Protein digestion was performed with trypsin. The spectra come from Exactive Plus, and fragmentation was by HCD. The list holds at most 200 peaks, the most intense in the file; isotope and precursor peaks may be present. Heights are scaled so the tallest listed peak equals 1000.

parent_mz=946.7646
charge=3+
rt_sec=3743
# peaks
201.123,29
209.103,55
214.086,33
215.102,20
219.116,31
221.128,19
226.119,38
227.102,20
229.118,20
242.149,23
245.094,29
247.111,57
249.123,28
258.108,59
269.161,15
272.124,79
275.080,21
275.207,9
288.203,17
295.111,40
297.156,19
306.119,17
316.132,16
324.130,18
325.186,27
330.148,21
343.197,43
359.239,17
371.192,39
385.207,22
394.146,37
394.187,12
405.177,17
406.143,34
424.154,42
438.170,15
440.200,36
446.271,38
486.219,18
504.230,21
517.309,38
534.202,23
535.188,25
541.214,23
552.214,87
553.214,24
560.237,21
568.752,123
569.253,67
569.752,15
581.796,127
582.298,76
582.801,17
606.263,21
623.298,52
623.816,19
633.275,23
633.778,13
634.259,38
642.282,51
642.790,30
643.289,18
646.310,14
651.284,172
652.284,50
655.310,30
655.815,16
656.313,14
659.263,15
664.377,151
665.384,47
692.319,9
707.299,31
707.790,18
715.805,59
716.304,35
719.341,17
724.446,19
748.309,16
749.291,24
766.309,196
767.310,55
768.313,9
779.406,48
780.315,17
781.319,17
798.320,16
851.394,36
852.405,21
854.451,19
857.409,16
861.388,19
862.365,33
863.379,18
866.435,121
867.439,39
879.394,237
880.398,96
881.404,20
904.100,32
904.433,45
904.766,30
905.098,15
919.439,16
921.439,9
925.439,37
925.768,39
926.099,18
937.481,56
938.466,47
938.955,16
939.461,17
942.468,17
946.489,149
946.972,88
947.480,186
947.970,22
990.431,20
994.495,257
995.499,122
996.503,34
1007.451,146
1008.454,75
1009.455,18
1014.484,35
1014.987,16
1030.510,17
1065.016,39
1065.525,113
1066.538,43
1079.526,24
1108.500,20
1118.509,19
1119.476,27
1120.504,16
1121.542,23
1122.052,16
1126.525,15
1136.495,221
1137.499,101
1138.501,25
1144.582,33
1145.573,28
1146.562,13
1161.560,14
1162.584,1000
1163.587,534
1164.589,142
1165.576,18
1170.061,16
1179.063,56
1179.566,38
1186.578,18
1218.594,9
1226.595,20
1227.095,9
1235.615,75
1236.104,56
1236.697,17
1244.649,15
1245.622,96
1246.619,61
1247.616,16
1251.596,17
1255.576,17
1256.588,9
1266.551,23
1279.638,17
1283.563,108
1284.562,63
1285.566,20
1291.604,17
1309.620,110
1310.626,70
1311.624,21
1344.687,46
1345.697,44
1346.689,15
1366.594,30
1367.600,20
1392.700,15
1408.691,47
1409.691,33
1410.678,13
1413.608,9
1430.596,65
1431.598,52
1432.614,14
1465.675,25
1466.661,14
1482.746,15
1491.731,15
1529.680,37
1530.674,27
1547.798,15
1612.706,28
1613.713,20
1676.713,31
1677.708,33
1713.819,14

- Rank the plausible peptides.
  1. HADNNVDIQEFM[Oxidation]VM[Oxidation]PAGASDFASALR (0.99)

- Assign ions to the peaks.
  201.12: internal DI-28, 209.10: b2, 219.12: internal M[Oxidation]V-28, 226.12: internal PAG, 229.12: internal DI, 242.15: internal IQ, 245.09: internal M[Oxidation]P, 247.11: internal M[Oxidation]V, 258.11: internal QE, 288.20: y2, 295.11: internal FM[Oxidation], 297.16: internal PAGA, 306.12: b3-18, 316.13: internal M[Oxidation]PA, 324.13: b3, 343.20: internal ASAL, 359.24: y3, 394.15: internal M[Oxidation]VM[Oxidation], 405.18: internal QEF, 406.14: internal EFM[Oxidation]-18, 424.15: internal EFM[Oxidation], 438.17: b4, 440.20: b8^2, 446.27: y4, 486.22: internal DIQE, 504.23: b9^2, 517.31: y5, 534.20: b5-18, 535.19: b5-17, 541.21: internal FM[Oxidation]VM[Oxidation], 552.21: b5, 553.21: b5 iso1, 560.24: b10-17^2, 568.75: b10^2, 569.25: b10^2 iso1, 569.75: b10^2 iso2, 581.80: y12^2, 582.30: y12^2 iso1, 582.80: y12^2 iso2, 633.28: b6-18, 634.26: b6-17, 642.28: b11^2, 642.79: b11^2 iso1, 643.29: b11^2 iso2, 646.31: y13-18^2, 651.28: b6, 652.28: b6 iso1, 655.31: y13^2, 655.82: y13^2 iso1, 656.31: y13^2 iso2, 664.38: y6, 665.38: y6 iso1, 715.81: b12^2, 716.30: b12^2 iso1, 749.29: b7-17, 766.31: b7, 767.31: b7 iso1, 768.31: b7 iso2, 779.41: y7, 851.39: a8, 852.41: a8 iso1, 861.39: b8-18, 862.37: b8-17, 866.44: y8, 867.44: y8 iso1, 879.39: b8, 880.40: b8 iso1, 881.40: b8 iso2, 937.48: y9, 990.43: b9-17, 994.50: y10, 995.50: y10 iso1, 996.50: y10 iso2, 1007.45: b9, 1008.45: b9 iso1, 1009.46: b9 iso2, 1065.53: y11, 1066.54: y11 iso1, 1108.50: a10, 1119.48: b10-17, 1136.50: b10, 1137.50: b10 iso1, 1138.50: b10 iso2, 1144.58: y12-18, 1162.58: y12, 1163.59: y12 iso1, 1164.59: y12 iso2, 1245.62: y13-64, 1246.62: y13-64 iso1, 1247.62: y13-64 iso2, 1255.58: a11, 1256.59: a11 iso1, 1283.56: b11, 1284.56: b11 iso1, 1285.57: b11 iso2, 1291.60: y13-18, 1309.62: y13, 1310.63: y13 iso1, 1311.62: y13 iso2, 1344.69: y14-64, 1366.59: b12-64, 1367.60: b12-64 iso1, 1408.69: y14, 1409.69: y14 iso1, 1430.60: b12, 1431.60: b12 iso1, 1465.68: b13-64, 1491.73: y15-64, 1529.68: b13, 1530.67: b13 iso1, 1612.71: b14-64, 1613.71: b14-64 iso1, 1676.71: b14, 1677.71: b14 iso1
Apparently also in the isolation window: VDGVIDLTWQAC[Carbamidomethyl]HTYNIESYSIKK/3 at m/z 947.47, with 215.10: b2, 272.12: b3, 275.21: y2, 371.19: b4, 1244.65: y10, 1345.70: y11, 1713.82: y14